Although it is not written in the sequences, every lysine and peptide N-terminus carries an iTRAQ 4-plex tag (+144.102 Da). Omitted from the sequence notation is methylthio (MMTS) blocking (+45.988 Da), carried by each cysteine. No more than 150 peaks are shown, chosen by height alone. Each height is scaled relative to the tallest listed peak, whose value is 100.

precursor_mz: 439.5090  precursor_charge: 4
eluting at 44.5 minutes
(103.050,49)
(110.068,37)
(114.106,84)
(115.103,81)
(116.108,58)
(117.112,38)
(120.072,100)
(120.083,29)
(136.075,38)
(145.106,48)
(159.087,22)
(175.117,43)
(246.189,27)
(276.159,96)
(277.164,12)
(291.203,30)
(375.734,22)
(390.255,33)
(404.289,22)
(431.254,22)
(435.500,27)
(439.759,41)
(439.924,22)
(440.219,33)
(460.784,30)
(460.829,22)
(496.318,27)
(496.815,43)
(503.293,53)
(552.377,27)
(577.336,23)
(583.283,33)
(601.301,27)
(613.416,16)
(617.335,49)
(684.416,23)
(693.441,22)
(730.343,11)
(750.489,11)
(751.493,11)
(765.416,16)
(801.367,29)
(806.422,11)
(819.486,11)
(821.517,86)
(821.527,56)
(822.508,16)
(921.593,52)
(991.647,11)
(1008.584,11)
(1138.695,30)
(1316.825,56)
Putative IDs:
1. KYLGAVAFNNITR, confident
Modified residues: only the fixed ones | Bond coverage: 7 of 12 | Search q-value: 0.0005 | Precursor neutral mass: 1754.007 Da | Stretches of unproven order: K1-L3, V6-A7, N10-T12
Fragment ions: {"114.11": "reporter ion", "115.10": "reporter ion", "116.11": "reporter ion", "117.11": "reporter ion", "120.08": "F immonium", "136.08": "Y immonium", "175.12": "y1", "496.32": "b7++", "503.29": "y4", "552.38": "a2", "617.34": "y5", "693.44": "b3", "750.49": "b4", "821.52": "b5", "1138.70": "b8"}

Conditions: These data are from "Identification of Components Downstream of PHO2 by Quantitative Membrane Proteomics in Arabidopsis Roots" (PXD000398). The sample was obtained from Arabidopsis thaliana. The study searched for proteins downstream of the ubiquitin-conjugating enzyme PHO2 in Arabidopsis roots. It used iTRAQ-labelled quantitative membrane proteomics, comparing wild type and the pho2 mutant under two phosphate growth conditions, with SCX-fractionated replicate sets. Sample details: material: root; fraction: SCX fraction 48. Enzymatic digestion was performed using trypsin. Data were collected on TripleTOF 5600.